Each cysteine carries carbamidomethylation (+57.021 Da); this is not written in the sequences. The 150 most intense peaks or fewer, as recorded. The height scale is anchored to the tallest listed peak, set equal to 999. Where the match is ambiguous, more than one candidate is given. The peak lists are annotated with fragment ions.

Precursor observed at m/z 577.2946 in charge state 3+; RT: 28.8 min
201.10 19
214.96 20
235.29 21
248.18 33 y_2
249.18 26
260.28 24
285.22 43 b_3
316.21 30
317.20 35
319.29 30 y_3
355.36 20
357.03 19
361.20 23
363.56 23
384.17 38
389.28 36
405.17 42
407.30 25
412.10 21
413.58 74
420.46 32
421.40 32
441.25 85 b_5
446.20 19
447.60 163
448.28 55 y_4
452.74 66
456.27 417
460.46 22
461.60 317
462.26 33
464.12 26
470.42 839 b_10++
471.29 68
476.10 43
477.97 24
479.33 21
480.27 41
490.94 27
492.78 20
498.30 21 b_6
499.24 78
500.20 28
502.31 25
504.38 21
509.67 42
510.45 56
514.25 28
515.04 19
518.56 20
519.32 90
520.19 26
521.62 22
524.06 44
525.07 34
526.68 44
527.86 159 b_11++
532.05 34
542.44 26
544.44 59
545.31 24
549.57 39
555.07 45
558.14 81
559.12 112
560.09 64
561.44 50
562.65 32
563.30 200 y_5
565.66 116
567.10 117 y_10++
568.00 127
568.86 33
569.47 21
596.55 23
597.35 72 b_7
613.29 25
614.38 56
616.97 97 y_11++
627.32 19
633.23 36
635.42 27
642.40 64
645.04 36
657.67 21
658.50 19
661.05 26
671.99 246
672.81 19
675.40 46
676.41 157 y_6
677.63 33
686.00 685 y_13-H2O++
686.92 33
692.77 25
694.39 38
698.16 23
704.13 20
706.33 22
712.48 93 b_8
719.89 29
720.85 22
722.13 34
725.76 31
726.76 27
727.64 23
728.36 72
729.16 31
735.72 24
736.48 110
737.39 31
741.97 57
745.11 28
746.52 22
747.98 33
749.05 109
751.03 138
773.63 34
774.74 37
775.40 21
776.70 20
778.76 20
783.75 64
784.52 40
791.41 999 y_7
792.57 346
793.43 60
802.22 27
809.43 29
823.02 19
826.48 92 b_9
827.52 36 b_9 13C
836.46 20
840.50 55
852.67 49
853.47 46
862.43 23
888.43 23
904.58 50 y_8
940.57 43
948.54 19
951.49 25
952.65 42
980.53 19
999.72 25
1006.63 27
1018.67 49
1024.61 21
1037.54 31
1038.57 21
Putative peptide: GRAGVGVDNIDIDEATK
Match confidence: firm, 99%
Mods: none
Matched intensity: 38%
Cleavages seen: 12 of 16
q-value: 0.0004
Species: Bacillus subtilis
Precursor neutral mass: 1728.862 Da

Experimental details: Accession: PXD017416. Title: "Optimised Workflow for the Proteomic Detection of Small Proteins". The sample comes from Bacillus subtilis subsp. subtilis str. 168. Experimental condition: strain: 168 trp+; material: cells (intracellular proteins); extract: Lys-C digest; method: LTQ Orbitrap Elite, CID. Precursor fragmentation: CID. Fragments were measured at unit resolution, so match them within 0.5 m/z.